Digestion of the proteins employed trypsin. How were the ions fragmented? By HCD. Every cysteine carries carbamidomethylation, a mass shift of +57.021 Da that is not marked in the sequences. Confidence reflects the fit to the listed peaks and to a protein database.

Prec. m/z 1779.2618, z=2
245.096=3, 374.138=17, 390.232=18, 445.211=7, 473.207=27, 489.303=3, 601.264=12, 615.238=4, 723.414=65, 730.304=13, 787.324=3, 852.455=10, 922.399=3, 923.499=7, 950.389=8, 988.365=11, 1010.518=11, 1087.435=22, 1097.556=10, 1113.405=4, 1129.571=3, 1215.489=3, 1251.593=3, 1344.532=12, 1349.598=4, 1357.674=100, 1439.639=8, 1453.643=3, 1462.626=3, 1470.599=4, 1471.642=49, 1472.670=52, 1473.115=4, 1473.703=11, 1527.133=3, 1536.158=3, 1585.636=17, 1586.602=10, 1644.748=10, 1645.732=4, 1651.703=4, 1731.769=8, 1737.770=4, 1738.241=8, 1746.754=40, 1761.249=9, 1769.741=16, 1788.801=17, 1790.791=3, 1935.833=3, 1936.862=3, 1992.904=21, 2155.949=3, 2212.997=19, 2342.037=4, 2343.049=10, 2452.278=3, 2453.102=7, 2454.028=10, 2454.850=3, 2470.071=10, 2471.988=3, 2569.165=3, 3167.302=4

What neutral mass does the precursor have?
With 1.00728 as the proton mass, (m/z − 1.00728) × 2 = 3556.509 Da.

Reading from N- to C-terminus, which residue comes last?
K = lysine.

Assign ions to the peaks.
390.232 → y4
489.303 → y5
615.238 → b7-NH3
723.414 → y7
852.455 → y8
923.499 → y9
1010.518 → y10
1097.556 → y11
1349.598 → y26 2+
1357.674 → y13
1644.748 → y16
1731.769 → y17
1769.741 → b17
1788.801 → y18
1992.904 → y20
2155.949 → y21
2212.997 → y22
2342.037 → y23
2343.049 → y23 isotope
2470.071 → y24
2569.165 → y25

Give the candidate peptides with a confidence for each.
{"QGSGSSQPMEVQEGYGFGSGDDPYSSAEPHVSGVK": "90%"}

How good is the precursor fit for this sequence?
Error in ppm: -6.6 (calculated m/z 1779.2735).

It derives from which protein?
Transcription intermediary factor 1-beta (TRIM28, Q13263), residues 435 to 469.